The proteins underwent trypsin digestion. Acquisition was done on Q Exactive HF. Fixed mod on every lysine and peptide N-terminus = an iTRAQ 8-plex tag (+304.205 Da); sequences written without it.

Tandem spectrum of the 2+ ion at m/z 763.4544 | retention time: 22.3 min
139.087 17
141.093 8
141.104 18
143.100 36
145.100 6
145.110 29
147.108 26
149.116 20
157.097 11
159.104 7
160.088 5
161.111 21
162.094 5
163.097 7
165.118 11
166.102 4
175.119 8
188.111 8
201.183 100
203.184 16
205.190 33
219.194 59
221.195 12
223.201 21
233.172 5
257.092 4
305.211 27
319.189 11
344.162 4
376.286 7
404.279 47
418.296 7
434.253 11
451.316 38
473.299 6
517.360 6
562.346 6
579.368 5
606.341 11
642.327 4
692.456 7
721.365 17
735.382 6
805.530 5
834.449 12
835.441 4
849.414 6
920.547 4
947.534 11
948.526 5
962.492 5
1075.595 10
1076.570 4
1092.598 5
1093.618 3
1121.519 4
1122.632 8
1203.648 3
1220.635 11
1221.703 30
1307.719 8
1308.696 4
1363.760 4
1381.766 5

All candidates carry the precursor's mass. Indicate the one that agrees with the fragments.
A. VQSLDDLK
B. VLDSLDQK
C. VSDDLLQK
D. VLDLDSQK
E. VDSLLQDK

C, i.e. VSDDLLQK.

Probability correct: 0.99
Identified fragments: b1 = 404.279; y1 = 451.316; intact tag = 305.211; b4 = 721.365; b5 = 834.449; b3 = 606.341; b6 = 947.534; b7 = 1075.595; y7 = 1122.632; a1 = 376.286; y3 = 692.456; b2-18 = 473.299; y2-17 = 562.346; y4 = 805.530; y2 = 579.368